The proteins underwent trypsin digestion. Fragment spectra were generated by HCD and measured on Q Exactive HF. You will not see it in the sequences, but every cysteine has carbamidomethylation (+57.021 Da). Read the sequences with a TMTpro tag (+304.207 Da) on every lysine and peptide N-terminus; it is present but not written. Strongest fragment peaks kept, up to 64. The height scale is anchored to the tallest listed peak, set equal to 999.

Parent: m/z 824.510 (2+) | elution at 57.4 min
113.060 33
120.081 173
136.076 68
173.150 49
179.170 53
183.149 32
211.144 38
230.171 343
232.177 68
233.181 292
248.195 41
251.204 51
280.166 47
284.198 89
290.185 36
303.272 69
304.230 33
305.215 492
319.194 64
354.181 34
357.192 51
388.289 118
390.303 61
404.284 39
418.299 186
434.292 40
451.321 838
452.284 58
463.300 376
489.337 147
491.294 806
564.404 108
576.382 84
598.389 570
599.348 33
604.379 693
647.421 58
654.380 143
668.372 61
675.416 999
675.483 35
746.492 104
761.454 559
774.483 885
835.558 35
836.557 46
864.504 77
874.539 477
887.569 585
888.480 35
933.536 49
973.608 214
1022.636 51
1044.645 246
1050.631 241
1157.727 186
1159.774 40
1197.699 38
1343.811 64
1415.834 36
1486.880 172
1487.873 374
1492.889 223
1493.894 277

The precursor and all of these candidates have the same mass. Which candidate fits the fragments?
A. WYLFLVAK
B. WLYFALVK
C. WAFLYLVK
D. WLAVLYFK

Option D. Matches (b and y ions) = 4 for A, 6 for B, 4 for C and 14 for D.

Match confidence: secure
Ion assignments: 451.321 is y1; 598.389 is y2; 761.454 is y3; 874.539 is y4; 973.608 is y5; 1044.645 is y6; 1157.727 is y7; 491.294 is b1; 604.379 is b2; 675.416 is b3; 774.483 is b4; 887.569 is b5; 1050.631 is b6; 1197.699 is b7; 434.292 is y1-NH3; 463.300 is a1; 576.382 is a2; 647.421 is a3; 746.492 is a4; 1022.636 is a6; 284.198 is int LAV; 120.081 is immonium F; 136.076 is immonium Y; 305.215 is intact tag